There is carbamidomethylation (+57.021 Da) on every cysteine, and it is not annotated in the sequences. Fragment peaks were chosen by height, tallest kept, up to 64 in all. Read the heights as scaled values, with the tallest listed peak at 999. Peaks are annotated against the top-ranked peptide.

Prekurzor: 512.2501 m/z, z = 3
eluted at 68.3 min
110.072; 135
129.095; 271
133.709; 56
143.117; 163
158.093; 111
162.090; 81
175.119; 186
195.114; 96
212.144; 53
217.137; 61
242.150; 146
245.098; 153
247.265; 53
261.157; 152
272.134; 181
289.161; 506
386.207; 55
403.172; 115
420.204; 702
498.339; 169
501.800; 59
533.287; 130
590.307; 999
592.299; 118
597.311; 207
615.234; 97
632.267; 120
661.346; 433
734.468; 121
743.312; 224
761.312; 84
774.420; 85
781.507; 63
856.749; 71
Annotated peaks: y1-NH3 158.093, y1 175.119, QL internal 242.150, y3-NH3 272.134, y3 289.161, y4-NH3 403.172, y4 420.204, y5 533.287, y6 590.307, y7 661.346, b6 761.312, y8 774.420
Proposed peptide: EDMKEQLAGLMGGR (0.99)
Molecular formula: C62H107N19O22S2
Theoretical neutral mass: 1533.7279 Da
Cleavages seen: 7 of 13
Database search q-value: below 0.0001
Species: Streptococcus pneumoniae
Neutral mass: 1533.728 Da
Order taken from the database: E1-Q6

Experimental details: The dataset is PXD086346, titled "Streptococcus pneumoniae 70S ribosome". Species of origin: Streptococcus pneumoniae TIGR4. Experimental condition: strain: TIGR4; material: purified 70S ribosome; genotype: wild type; extract: in-gel trypsin digest, three gel slices. Proteins were cut into peptides with trypsin. The mass spectrometer was Q Exactive HF.